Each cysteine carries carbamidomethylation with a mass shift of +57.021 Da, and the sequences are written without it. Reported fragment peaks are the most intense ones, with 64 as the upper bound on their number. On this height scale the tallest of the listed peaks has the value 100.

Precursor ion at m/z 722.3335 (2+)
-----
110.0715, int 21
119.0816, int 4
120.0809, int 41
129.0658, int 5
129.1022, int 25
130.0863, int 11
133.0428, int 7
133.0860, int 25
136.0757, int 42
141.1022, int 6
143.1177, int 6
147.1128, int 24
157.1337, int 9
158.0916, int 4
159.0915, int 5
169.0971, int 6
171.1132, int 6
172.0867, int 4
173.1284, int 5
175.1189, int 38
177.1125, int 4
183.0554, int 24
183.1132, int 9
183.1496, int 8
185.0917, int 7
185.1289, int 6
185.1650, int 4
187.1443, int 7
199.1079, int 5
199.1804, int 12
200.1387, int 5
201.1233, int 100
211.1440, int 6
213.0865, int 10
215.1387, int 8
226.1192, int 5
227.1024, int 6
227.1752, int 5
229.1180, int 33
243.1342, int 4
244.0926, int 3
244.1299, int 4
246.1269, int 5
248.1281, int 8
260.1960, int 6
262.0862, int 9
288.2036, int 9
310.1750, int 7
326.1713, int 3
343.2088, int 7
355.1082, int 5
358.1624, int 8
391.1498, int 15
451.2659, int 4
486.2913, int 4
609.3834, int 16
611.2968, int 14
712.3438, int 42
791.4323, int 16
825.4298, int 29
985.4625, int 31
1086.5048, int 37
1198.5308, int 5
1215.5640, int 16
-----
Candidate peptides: {"DLETCITCYLR": 0.99}
Calculated mass: 1442.6534 Da
Precursor mass error: -0.7 ppm
Intensity explained: 50%
Bond coverage: 9 of 10
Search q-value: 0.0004
Neutral mass: 1442.652 Da
Fragment matches: y1 175.1189; y2 288.2036; y3 451.2659; y4 611.2968; y5 712.3438; y6 825.4298; y7 985.4625; y8 1086.5048; b2 229.1180; b3 358.1624; y1-17 158.0916; y9-17 1198.5308; a2 201.1233; internal IT-28 187.1443; internal IT 215.1387; internal LE 243.1342; internal TC 262.0862; imm(C(cam)) 133.0428; imm(Y) 136.0757

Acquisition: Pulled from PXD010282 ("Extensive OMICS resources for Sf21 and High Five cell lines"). Species in the dataset: Spodoptera frugiperda and Trichoplusia ni. Conditions of this sample: strain: Sf21; material: cells; extract: tryptic peptides, high pH reversed-phase prefractionated; method: MaxQuant Andromeda peak list, HCD FTMS. Protease: trypsin. Processing: isotope clusters collapsed and converted to charge 1; other peaks left as measured.